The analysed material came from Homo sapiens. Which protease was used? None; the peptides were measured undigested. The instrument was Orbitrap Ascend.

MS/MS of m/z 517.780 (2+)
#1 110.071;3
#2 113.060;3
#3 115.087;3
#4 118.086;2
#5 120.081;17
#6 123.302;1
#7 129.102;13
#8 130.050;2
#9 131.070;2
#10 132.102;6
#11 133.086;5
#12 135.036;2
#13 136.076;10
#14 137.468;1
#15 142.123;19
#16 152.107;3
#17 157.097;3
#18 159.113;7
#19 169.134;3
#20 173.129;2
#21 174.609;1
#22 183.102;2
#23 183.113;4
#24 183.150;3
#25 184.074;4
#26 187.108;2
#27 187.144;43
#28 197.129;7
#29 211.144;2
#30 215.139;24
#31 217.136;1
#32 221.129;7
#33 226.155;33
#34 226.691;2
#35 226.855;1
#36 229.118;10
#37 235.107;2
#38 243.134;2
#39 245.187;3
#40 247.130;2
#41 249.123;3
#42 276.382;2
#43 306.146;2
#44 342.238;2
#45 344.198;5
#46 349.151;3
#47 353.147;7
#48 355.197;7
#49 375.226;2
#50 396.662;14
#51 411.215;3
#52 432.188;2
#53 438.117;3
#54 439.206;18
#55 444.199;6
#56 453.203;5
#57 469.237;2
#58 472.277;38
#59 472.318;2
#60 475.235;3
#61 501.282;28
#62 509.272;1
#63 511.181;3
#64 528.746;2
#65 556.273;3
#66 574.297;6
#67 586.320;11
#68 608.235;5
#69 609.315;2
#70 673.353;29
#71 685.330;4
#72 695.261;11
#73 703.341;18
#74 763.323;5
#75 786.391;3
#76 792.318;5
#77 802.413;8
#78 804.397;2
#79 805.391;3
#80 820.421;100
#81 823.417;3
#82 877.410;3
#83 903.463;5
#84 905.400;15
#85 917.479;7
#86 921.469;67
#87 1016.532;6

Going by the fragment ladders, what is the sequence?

Precursor: m/z 517.780; charge: 2+; neutral mass: 1033.545 Da.

Starting from water plus a proton (19.018), the y series reads from the C-terminus:
y1 118.086: +99.068 = V
y2 247.130: +129.044 = E
y3 375.226: +128.096 = K
y4 472.277: +97.051 = P
y5 586.320: +114.043 = N
y6 673.353: +87.033 = S
y7 820.421: +147.068 = F
y8 921.469: +101.048 = T
End of the y ladder to MH+: 113.08 = L/I

b-ion ladder, read starting at the N-terminus, from a single proton (1.007):
b2 215.139: +214.132 = a gap (could be L/I + T, in either order)
b? 917.479: +702.340 = a stretch that the mass alone does not identify
Whole peptide (MH+, less water) minus the last b ion: 99.06 = V

The matched sequence, ITFSNPKEV, has a theoretical mass of 1033.544 Da. The steps do not tell L from I, so the letters chosen there are not shown by the ladders.

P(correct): 0.99
Peak identities: 820.421 (y7) | 921.469 (y8) | 187.144 (a2) | 472.277 (y4) | 226.155 (int(PK)) | 673.353 (y6) | 215.139 (b2) | 120.081 (imm. F) | 586.320 (y5) | 229.118 (y2-H2O) | 802.413 (y7-H2O) | 197.129 (b2-H2O) | 917.479 (b8) | 221.129 (int(TF-CO)) | 355.197 (int(PKE)) | 344.198 (b3-H2O) | 903.463 (y8-H2O) | 249.123 (int(TF)) | 349.151 (int(FSN)) | 375.226 (y3) | 118.086 (y1) | 247.130 (y2) | 235.107 (int(FS)) | 509.272 (parent-NH3^2+)